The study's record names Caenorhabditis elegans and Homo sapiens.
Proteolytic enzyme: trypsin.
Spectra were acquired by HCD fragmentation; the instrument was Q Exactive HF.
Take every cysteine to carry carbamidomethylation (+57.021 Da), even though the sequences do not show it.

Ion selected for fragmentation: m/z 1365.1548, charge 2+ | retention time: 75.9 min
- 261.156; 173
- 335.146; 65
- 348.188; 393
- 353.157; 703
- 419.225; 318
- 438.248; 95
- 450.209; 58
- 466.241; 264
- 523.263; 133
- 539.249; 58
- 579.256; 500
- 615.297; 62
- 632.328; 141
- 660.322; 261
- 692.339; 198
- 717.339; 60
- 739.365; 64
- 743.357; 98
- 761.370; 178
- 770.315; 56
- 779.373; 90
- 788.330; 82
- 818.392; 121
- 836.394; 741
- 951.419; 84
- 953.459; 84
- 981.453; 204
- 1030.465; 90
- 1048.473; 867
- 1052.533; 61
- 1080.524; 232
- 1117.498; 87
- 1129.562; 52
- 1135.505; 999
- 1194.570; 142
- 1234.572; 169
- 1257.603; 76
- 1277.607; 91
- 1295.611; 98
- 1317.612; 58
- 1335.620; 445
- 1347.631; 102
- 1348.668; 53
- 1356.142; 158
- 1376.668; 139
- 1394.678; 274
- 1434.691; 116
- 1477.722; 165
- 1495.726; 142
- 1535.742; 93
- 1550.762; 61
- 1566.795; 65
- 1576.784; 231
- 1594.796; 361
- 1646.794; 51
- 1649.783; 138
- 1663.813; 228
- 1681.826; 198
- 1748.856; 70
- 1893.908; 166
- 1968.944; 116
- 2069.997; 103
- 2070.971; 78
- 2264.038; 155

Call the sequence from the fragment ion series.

From precursor m/z 1365.1548 and charge 2+, the neutral mass comes to 2728.295 Da.

From a start of water plus a proton (19.018), the y ions read from the C-terminal end:
y ion 261.156: +242.138 = a gap, perhaps E + L/I, or K + N
y ion 348.188: +87.032 = S
y ion 419.225: +71.037 = A
y ion 579.256: +160.031 = C(+57.02)
y ion 692.339: +113.083 = L/I
y ion 779.373: +87.034 = S
y ion 836.394: +57.021 = G
y ion 951.419: +115.025 = D
y ion 1048.473: +97.054 = P
y ion 1135.505: +87.032 = S
y ion 1234.572: +99.067 = V
y ion 1335.620: +101.048 = T
y ion 1434.691: +99.071 = V
y ion 1535.742: +101.051 = T
y ion 1649.783: +114.041 = N
y ion 1748.856: +99.073 = V
y ion 1968.944: +220.088 = a gap, perhaps G + Y
y ion 2069.997: +101.053 = T
The gap from the last y ion to the whole peptide (MH+) is 659.31, which corresponds to an unassigned stretch

b ions read from the N-terminal end; the starting point is a proton (1.007):
b ion 353.157: +352.150 = an unassigned stretch
b ion 466.241: +113.084 = L/I
b ion 523.263: +57.022 = G
b ion 660.322: +137.059 = H
b ion 761.370: +101.048 = T
b ion 818.392: +57.022 = G
b ion 981.453: +163.061 = Y
b ion 1080.524: +99.071 = V
b ion 1194.570: +114.046 = N
b ion 1295.611: +101.041 = T
b ion 1394.678: +99.067 = V
b ion 1495.726: +101.048 = T
b ion 1594.796: +99.070 = V
b ion 1681.826: +87.030 = S
b ion 1893.908: +212.082 = a gap, perhaps D + P

What the steps support is [352.150 Da]LGHTGYVNTVTVSPDGSLCAS[242.138 Da]; they leave the rest open. Mass does not tell L from I, so L stands for either.

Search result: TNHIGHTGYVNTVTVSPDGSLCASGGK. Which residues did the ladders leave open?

352.150: TNH, 352.150 by calculation
242.138: GGK, 242.138 by calculation
The peptide's calculated mass is 2728.287 Da.

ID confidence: 0.99
Ion assignments: 261.156 (y3), 348.188 (y4), 419.225 (y5), 579.256 (y6), 692.339 (y7), 779.373 (y8), 836.394 (y9), 951.419 (y10), 1048.473 (y11), 1135.505 (y12), 1234.572 (y13), 1335.620 (y14), 1434.691 (y15), 1535.742 (y16), 1649.783 (y17), 1748.856 (y18), 1968.944 (y20), 2069.997 (y21), 1257.603 (y25^2), 353.157 (b3), 466.241 (b4), 523.263 (b5), 660.322 (b6), 761.370 (b7), 818.392 (b8), 981.453 (b9), 1080.524 (b10), 1194.570 (b11), 1295.611 (b12), 1394.678 (b13), 1495.726 (b14), 1594.796 (b15), 1681.826 (b16), 1893.908 (b18), 1030.465 (y11-H2O), 1117.498 (y12-H2O), 1317.612 (y14-H2O), 335.146 (b3-H2O), 743.357 (b7-H2O), 1277.607 (b12-H2O), 1376.668 (b13-H2O), 1477.722 (b14-H2O), 739.365 (b14-H2O^2), 1576.784 (b15-H2O), 1663.813 (b16-H2O), 438.248 (a4), 632.328 (a6), 953.459 (a9), 1052.533 (a10), 1566.795 (a15), 1356.142 (parent-H2O^2)